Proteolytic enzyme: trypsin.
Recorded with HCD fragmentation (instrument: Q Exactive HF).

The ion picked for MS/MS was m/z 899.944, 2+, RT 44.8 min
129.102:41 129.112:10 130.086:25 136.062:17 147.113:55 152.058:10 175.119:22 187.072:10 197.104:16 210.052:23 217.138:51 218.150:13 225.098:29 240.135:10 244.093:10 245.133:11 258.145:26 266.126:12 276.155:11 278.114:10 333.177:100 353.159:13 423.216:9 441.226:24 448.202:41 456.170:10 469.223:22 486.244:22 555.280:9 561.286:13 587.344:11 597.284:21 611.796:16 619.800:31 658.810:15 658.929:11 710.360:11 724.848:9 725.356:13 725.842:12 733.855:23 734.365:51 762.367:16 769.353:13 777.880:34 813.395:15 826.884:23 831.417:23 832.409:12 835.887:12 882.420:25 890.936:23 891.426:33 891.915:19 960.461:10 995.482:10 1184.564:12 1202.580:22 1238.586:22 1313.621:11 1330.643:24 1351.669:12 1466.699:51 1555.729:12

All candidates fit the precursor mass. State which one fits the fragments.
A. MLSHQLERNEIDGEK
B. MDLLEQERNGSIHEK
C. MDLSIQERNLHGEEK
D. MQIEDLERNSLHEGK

A. Matched b and y ions per candidate: 22 for A, 4 for B, 4 for C and 5 for D.

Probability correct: 99%
Peak labels:
129.102 → y1-H2O
129.112 → immonium R
130.086 → y1-NH3
147.113 → y1
187.072 → internal GE
197.104 → internal SH-CO
217.138 → a2
225.098 → internal SH
244.093 → internal NE
245.133 → b2
258.145 → y2-H2O
266.126 → internal HQ
276.155 → y2
333.177 → y3
441.226 → a4
448.202 → y4
469.223 → b4
555.280 → b9 2+
561.286 → y5
597.284 → b5
619.800 → b10 2+
710.360 → b6
724.848 → b12-H2O 2+
725.356 → b12-NH3 2+
725.842 → y12-NH3 2+
733.855 → b12 2+
734.365 → y12 2+
762.367 → b13 2+
769.353 → y13-NH3 2+
777.880 → y13 2+
826.884 → b14 2+
890.936 → parent-H2O 2+
891.426 → parent-NH3 2+
960.461 → y8
1202.580 → y10
1238.586 → b10
1313.621 → y11-NH3
1330.643 → y11
1351.669 → b11
1466.699 → b12